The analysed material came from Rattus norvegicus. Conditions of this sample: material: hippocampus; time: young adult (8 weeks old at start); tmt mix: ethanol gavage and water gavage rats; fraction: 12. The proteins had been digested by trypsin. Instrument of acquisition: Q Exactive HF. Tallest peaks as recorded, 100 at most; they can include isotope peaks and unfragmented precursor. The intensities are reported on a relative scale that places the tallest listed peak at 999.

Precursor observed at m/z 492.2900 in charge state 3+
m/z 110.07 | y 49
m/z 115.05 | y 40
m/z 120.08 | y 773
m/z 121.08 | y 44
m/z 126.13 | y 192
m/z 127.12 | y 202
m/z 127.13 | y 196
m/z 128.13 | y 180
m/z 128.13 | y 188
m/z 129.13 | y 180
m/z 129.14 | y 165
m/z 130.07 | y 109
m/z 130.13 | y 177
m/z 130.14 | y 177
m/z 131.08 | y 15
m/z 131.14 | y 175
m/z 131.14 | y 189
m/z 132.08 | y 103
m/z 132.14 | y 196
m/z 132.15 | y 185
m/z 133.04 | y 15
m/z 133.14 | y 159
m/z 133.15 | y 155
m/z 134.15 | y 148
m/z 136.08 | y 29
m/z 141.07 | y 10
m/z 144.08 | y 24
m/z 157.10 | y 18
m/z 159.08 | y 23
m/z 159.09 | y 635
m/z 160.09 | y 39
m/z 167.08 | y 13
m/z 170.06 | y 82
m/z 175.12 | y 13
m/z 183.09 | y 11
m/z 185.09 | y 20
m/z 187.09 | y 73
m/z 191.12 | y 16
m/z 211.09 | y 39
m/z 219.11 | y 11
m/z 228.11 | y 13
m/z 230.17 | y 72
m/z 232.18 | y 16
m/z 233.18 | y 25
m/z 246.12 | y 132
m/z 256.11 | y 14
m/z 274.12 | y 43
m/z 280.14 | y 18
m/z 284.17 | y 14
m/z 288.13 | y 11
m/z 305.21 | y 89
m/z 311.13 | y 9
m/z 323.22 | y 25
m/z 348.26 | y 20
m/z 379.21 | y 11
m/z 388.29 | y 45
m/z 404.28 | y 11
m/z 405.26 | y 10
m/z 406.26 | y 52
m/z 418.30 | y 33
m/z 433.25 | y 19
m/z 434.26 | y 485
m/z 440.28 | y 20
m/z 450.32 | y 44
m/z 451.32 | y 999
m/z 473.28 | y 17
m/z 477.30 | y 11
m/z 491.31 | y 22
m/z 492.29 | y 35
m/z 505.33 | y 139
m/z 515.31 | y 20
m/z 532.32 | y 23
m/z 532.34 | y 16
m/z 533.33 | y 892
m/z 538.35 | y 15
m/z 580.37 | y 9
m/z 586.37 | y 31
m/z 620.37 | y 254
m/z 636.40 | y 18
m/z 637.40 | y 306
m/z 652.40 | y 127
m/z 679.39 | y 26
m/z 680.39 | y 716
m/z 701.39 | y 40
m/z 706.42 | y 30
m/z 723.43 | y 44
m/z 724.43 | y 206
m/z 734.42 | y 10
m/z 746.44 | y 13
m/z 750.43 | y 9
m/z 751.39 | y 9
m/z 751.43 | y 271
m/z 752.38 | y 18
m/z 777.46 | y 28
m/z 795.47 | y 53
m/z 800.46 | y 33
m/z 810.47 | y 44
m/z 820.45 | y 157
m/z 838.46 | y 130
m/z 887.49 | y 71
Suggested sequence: [TMTpro]-EVFASWK[TMTpro]
Conf.: 0.99
Calculated monoisotopic mass: 1473.8477 Da | Precursor error: +0.3 ppm | Matched intensity: 87% | Backbone bonds with an ion: 6 of 6 | Source protein: RAS protein activator like 2 (Rasal2, A0A8I6ABU3) | Location: 598-604 | Neutral mass: 1473.848 Da
Ions assigned: 451.32 y1, 637.40 y2, 724.43 y3, 795.47 y4, 434.26 b1, 533.33 b2, 680.39 b3, 751.43 b4, 838.46 b5, 620.37 y2-NH3, 706.42 y3-H2O, 777.46 y4-H2O, 515.31 b2-H2O, 820.45 b5-H2O, 406.26 a1, 505.33 a2, 652.40 a3, 723.43 a4, 810.47 a5, 492.29 prec+++, 131.08 internal AS-CO, 141.07 internal AS-H2O, 159.08 internal AS, 191.12 internal FA-CO, 219.11 internal FA, 246.12 internal SW-CO, 256.11 internal SW-H2O, 274.12 internal SW, 120.08 immonium F, 159.09 immonium W, 305.21 whole tag, 126.13 tag reporter, 127.12 tag reporter, 127.13 tag reporter, 128.13 tag reporter, 128.13 tag reporter, 129.13 tag reporter, 129.14 tag reporter, 130.13 tag reporter, 130.14 tag reporter, 131.14 tag reporter, 131.14 tag reporter, 132.14 tag reporter, 132.15 tag reporter, 133.14 tag reporter, 133.15 tag reporter, 134.15 tag reporter, 121.08 immonium F isotope, 160.09 immonium W isotope